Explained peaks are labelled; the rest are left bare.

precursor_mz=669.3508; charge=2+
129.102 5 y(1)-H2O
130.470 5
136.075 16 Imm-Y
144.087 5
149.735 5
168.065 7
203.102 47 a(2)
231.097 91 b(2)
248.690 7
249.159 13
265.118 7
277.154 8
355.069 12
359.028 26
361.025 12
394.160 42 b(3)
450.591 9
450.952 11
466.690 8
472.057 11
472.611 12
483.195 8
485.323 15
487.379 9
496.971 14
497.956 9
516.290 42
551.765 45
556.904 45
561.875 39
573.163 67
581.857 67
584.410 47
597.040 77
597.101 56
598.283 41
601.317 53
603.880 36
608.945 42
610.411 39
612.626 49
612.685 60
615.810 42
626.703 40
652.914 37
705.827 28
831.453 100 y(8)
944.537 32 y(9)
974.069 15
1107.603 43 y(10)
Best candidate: TEYIGDEALAKK
Certainty: good
Chemical formula: C59H96N14O21
Mass error: -0.3 ppm
Matched intensity: 24%
Bond coverage: 3 of 11
Protein: Actin (SS50377_15845, V6LIA4)
Location: 52-63
Protein's organism: Spironucleus salmonicida
Residues whose order the peaks leave open: T1-E2, G5-K12

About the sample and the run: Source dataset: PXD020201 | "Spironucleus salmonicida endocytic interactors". The analysed material came from Spironucleus salmonicida. The sample: extract: native anti-HA co-immunoprecipitation eluate. Protease used: trypsin. The data come from Orbitrap Fusion Lumos.